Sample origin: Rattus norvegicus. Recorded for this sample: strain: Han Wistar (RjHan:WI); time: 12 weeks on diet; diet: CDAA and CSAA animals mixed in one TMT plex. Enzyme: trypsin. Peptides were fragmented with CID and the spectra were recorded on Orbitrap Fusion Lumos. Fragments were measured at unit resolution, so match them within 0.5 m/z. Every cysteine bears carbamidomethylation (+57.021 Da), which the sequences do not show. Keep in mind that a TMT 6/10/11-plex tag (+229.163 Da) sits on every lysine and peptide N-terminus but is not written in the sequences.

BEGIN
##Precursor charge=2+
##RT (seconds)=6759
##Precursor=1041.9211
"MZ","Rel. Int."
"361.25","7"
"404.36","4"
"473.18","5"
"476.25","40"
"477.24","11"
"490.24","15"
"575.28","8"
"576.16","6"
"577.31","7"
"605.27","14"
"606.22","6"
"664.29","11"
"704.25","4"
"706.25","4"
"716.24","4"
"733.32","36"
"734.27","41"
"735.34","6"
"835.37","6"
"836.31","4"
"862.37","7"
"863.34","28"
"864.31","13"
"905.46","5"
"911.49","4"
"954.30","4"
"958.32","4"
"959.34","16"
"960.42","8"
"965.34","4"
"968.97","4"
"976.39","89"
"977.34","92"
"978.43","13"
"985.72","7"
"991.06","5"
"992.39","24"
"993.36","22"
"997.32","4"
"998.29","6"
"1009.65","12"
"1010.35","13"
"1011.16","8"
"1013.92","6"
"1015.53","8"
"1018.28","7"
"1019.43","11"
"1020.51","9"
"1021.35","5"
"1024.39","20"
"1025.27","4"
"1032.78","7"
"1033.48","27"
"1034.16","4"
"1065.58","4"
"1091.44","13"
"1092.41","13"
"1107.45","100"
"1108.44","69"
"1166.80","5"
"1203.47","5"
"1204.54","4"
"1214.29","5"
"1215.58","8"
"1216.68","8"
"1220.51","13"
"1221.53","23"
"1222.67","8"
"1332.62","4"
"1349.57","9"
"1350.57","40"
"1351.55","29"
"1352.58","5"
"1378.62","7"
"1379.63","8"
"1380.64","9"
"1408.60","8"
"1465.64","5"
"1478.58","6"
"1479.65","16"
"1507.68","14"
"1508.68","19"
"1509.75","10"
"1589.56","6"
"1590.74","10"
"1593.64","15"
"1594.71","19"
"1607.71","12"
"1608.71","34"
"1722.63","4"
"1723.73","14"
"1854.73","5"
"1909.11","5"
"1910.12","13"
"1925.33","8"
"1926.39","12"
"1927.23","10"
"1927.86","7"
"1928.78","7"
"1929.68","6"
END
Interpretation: MDEEEEDNEGGEWER
Reliability: 99%
Mods: only the fixed ones | Theoretical neutral mass: 2081.8323 Da | Precursor mass error: -2.2 ppm | Explained intensity: 53% | Bonds covered: 10 of 14 | Residues the ladder does not order: G10-E12, W13-R15
Annotation: 361.25 b1, 473.18 y3-NH3, 476.25 b2, 477.24 b2 iso1, 490.24 y3, 577.31 a3, 605.27 b3, 606.22 b3 iso1, 706.25 a4, 733.32 y6, 734.27 b4, 735.34 b4 iso1, 835.37 a5, 862.37 y7, 863.34 b5, 864.31 b5 iso1, 958.32 y8-H2O, 959.34 y8-NH3, 960.42 y8-NH3 iso1, 976.39 y8, 992.39 b6, 1091.44 y9, 1107.45 b7, 1108.44 b7 iso1, 1220.51 y10, 1221.53 b8, 1222.67 b8 iso1, 1349.57 y11, 1350.57 b9, 1351.55 b9 iso1, 1478.58 y12, 1589.56 y13-H2O, 1593.64 b12, 1607.71 y13, 1722.63 y14